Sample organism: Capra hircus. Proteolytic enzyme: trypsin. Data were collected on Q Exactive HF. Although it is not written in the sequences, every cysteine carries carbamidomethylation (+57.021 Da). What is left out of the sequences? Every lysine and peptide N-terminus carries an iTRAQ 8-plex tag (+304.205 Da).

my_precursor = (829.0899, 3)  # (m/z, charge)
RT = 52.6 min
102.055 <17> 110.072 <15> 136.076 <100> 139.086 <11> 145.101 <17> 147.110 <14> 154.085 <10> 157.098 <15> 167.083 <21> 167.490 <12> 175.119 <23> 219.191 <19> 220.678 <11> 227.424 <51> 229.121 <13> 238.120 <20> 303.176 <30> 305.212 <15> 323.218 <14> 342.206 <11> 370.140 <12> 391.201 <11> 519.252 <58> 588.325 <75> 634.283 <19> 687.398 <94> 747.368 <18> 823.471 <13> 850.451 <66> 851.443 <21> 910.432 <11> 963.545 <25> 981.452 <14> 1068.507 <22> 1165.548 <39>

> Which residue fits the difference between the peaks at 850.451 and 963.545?
They sit 113.094 apart, and that matches leucine or isoleucine (L/I) (residue mass 113.084).

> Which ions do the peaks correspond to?
175.119  y1 +R
303.176  y2 +Q
519.252  y4 +SE
634.283  y5 +D
747.368  y6 +L
910.432  y7 +Y
981.452  y8 +A
1068.507  y9 +S
1165.548  y10 +P
588.325  b3 +PAD
687.398  b4 +V
850.451  b5 +Y
963.545  b6 +L
229.121  internal-ID
102.055  Imm-E
136.076  Imm-Y
305.212  tag ion

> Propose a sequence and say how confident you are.
PADVYLIDEPSAYLDSEQR, high

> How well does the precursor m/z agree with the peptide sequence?
Computed m/z 829.0848, giving +6.1 ppm error.